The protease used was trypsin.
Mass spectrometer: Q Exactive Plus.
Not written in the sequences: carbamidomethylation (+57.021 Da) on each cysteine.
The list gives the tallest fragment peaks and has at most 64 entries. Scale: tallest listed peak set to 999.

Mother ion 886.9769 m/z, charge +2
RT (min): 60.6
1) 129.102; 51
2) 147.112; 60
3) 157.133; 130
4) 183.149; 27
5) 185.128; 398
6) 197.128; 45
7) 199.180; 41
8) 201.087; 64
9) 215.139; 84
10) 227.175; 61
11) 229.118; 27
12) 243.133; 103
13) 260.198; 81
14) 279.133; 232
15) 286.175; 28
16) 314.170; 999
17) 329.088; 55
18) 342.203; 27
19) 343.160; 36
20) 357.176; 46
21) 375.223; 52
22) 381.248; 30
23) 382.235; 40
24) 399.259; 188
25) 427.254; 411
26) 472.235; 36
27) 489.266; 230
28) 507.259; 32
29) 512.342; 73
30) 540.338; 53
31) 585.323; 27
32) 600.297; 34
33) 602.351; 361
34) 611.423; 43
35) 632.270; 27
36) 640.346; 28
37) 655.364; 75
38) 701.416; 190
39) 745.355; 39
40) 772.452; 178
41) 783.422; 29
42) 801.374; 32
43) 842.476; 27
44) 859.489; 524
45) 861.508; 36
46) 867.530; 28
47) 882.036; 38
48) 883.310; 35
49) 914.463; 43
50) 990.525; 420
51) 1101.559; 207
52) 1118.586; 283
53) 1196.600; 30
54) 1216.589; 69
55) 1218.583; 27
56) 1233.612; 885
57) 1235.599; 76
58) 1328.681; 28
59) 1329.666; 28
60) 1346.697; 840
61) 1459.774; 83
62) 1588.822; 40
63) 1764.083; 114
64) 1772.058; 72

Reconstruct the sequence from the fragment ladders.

Neutral mass 1771.939 Da (precursor m/z 886.9769, 2+).

We read the y series from the C-terminus, starting from water plus a proton (19.018):
y1 147.112: +128.094 = K
y2 260.198: +113.086 = L/I
y3 375.223: +115.025 = D
y4 489.266: +114.043 = N
y5 602.351: +113.085 = L/I
y6 701.416: +99.065 = V
y7 772.452: +71.036 = A
y8 859.489: +87.037 = S
y9 990.525: +131.036 = M
y10 1118.586: +128.061 = Q
y11 1233.612: +115.026 = D
y12 1346.697: +113.085 = L/I
y13 1459.774: +113.077 = L/I
y14 1588.822: +129.048 = E
The gap from the last y ion to the whole peptide (MH+) is 184.12, which corresponds to a gap that could be A + L/I

The b ions, taken from the N-terminus, build up from a proton (1.007):
b2 185.128: +184.121 = a gap that could be A + L/I
b3 314.170: +129.042 = E
b4 427.254: +113.084 = L/I
b5 540.338: +113.084 = L/I
b6 655.364: +115.026 = D
b7 783.422: +128.058 = Q
b8 914.463: +131.041 = M

What the steps support is [gap 184.121]ELLDQMSAVLNDLK; they leave the rest open. L = Leu or Ile.

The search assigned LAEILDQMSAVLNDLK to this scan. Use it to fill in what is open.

LA accounts for the 184.121 gap (calc. 184.121).
Whole peptide: calculated 1771.939 Da, measured 1771.939.

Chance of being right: 99%
Peak labels:
129.10 y1-H2O
147.11 y1
157.13 a2
185.13 b2
199.18 int(IL-CO)
201.09 int(AE)
215.14 int(EI-CO)
227.18 int(IL)
229.12 int(LD)
243.13 int(EI)
260.20 y2
286.18 a3
314.17 b3
342.20 int(ILD)
343.16 int(LND)
357.18 int(LDQ)
375.22 y3
399.26 a4
427.25 b4
472.24 y4-NH3
489.27 y4
512.34 a5
540.34 b5
585.32 y5-NH3
602.35 y5
655.36 b6
701.42 y6
772.45 y7
783.42 b7
859.49 y8
914.46 b8
990.53 y9
1101.56 y10-NH3
1118.59 y10
1216.59 y11-NH3
1233.61 y11
1328.68 y12-H2O
1329.67 y12-NH3
1346.70 y12
1459.77 y13
1588.82 y14